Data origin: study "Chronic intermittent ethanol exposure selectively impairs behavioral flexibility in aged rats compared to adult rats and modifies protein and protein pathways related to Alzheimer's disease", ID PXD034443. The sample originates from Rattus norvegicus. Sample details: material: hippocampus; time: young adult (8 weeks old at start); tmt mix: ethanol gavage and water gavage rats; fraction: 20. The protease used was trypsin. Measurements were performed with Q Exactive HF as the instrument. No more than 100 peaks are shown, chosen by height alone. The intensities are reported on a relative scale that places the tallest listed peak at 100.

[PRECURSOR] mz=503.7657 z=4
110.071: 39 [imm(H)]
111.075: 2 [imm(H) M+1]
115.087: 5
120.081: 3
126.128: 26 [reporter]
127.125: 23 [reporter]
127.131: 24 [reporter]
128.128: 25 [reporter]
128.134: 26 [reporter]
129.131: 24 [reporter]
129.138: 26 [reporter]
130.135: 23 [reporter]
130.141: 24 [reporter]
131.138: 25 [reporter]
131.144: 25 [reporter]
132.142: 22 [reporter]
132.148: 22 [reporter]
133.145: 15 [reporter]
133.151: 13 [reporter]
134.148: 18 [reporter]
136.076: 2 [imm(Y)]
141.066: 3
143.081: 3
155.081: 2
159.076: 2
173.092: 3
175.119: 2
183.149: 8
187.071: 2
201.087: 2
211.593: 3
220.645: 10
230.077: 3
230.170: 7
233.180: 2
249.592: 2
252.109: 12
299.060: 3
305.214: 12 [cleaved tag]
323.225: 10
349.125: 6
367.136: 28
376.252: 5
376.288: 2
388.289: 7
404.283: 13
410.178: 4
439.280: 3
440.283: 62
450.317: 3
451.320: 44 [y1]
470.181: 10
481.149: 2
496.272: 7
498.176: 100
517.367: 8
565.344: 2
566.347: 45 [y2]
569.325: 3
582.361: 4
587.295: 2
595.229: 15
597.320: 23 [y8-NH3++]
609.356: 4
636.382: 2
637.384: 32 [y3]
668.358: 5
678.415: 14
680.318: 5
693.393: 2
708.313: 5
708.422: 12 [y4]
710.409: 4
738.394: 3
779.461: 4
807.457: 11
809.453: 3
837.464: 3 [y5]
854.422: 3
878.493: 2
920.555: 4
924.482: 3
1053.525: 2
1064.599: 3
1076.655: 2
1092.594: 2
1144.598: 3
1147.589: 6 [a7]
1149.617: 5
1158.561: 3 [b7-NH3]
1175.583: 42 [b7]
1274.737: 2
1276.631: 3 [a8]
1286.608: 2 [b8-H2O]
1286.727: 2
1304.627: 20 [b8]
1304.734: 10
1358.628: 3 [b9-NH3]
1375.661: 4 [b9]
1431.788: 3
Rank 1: [TMTpro]-HNDMPIYEAADK[TMTpro]
Confidence: 90%
Other candidates: none in contention
Mods: a TMTpro tag on the N-terminus and a TMTpro tag on K12
Elemental formula: C76[13C]14H140N18[15N]4O27S
Monoisotopic mass: 2011.0330 Da
Error: +0.3 ppm
Bonds covered: 5 of 11
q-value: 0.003
Neutral mass: 2011.034 Da